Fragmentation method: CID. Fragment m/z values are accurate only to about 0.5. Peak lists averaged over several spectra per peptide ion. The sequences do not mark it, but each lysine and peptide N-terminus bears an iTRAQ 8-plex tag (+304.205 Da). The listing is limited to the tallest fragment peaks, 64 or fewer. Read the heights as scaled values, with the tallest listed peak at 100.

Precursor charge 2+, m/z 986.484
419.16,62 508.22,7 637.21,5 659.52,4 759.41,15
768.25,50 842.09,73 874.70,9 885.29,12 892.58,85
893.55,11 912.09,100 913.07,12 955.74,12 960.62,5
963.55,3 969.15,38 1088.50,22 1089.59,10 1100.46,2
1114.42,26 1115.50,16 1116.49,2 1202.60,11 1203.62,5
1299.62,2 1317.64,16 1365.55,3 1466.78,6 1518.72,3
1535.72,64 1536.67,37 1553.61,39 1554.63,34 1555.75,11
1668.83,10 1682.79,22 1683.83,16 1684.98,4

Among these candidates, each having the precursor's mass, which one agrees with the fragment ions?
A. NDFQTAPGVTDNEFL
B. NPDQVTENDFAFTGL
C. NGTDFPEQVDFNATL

B
A count of matched b and y ions gives 3 for A, 10 for B and 4 for C.

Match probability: 99%
Marked peaks: b1+ 419.16, y5+ 508.22, y6-H2O+ 637.21, b4+ 759.41, b7+ 1088.50, b7+ iso1 1089.59, y10+ 1114.42, y10+ iso1 1115.50, b8+ 1202.60, b8+ iso1 1203.62, b9-H2O+ 1299.62, b9+ 1317.64, b11-NH3+ 1518.72, b11+ 1535.72, b11+ iso1 1536.67, y14+ 1553.61, y14+ iso1 1554.63, b12+ 1682.79, b12+ iso1 1683.83